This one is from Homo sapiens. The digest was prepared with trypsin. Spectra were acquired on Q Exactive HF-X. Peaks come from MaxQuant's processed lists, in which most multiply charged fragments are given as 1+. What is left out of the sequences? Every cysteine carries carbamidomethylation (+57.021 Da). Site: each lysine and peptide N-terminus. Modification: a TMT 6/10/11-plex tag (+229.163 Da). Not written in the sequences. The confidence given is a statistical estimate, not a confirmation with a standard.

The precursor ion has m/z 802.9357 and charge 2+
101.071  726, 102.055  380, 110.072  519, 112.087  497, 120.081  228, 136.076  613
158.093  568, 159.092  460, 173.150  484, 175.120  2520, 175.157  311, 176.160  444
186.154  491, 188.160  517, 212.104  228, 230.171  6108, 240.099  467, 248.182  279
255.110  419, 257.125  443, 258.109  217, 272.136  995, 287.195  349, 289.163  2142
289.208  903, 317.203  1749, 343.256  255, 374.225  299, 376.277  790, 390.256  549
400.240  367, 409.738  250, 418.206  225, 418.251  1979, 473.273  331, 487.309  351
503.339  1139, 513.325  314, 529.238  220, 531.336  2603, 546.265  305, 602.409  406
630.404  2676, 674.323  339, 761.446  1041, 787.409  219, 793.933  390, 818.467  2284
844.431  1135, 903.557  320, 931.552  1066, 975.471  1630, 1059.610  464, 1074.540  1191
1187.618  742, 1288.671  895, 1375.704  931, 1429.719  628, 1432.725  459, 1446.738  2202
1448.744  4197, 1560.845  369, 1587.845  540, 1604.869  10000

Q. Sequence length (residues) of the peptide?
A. Peptide length = 12 residues.

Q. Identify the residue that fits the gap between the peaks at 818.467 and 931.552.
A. The residue mass of leucine or isoleucine (L/I) is 113.084, which matches the gap of 113.085.

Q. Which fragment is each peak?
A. {"y1 +R": 175.120, "y2 +N": 289.163, "y3 +E": 418.206, "y4 +Q": 546.265, "y5 +Q": 674.323, "y6 +I": 787.409, "y7 +G": 844.431, "y8 +M": 975.471, "y9 +V": 1074.540, "y10 +L": 1187.618, "y11 +T": 1288.671, "b1 +S": 317.203, "b2 +T": 418.251, "b3 +L": 531.336, "b4 +V": 630.404, "b5 +M": 761.446, "b6 +G": 818.467, "b7 +I": 931.552, "b8 +Q": 1059.610, "y1-NH3": 158.093, "y2-NH3": 272.136, "y4-NH3": 529.238, "b2-H2O": 400.240, "b3-H2O": 513.325, "a1": 289.208, "a2": 390.256, "a3": 503.339, "a4": 602.409, "a7": 903.557, "precursor-H2O²⁺": 793.933, "precursor": 1604.869, "internal-QE-H2O": 240.099, "internal-QQ": 257.125, "internal-QE": 258.109, "immonium Q": 101.071, "immonium E": 102.055, "immonium R-NH3": 112.087, "tag ion": 230.171}

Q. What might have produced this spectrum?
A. STLVMGIQQENR - 0.99

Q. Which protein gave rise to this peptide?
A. FGFR1 oncogene partner 2 (FGFR1OP2, Q9NVK5), residues 63 to 74.